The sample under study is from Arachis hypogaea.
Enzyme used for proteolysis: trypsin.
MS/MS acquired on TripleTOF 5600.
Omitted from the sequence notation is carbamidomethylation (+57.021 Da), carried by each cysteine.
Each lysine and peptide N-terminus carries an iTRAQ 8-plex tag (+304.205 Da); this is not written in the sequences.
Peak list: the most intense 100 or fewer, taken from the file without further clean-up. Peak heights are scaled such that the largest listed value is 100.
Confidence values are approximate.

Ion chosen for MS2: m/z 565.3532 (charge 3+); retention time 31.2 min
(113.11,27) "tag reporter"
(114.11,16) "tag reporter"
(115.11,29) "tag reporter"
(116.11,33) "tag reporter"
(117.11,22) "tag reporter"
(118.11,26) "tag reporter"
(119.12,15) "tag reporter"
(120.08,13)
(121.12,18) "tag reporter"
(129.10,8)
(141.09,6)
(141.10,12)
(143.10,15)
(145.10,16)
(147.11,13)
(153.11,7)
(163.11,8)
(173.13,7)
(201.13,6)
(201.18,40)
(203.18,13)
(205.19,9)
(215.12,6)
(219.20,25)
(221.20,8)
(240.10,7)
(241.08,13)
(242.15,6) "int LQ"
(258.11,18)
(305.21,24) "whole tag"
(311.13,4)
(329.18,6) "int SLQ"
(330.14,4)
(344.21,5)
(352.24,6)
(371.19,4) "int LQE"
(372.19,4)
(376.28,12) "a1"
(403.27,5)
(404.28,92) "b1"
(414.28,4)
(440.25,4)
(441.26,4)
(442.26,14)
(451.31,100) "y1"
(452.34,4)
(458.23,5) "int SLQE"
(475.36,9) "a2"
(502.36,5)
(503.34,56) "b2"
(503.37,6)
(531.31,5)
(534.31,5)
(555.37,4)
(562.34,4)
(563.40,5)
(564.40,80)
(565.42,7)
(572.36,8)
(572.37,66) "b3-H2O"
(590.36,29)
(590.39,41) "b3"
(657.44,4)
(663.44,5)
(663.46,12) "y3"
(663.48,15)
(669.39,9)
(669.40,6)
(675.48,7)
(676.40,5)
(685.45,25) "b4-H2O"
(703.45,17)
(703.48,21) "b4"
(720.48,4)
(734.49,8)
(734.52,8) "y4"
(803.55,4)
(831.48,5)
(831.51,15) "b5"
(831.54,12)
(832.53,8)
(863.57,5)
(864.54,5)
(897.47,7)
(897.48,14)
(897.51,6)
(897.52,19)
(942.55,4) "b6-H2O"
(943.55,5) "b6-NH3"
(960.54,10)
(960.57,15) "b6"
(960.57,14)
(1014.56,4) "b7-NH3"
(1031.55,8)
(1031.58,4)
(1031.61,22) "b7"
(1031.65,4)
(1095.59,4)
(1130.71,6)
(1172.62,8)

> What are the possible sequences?
#1 VVSLQEAVIK (confidence 99%)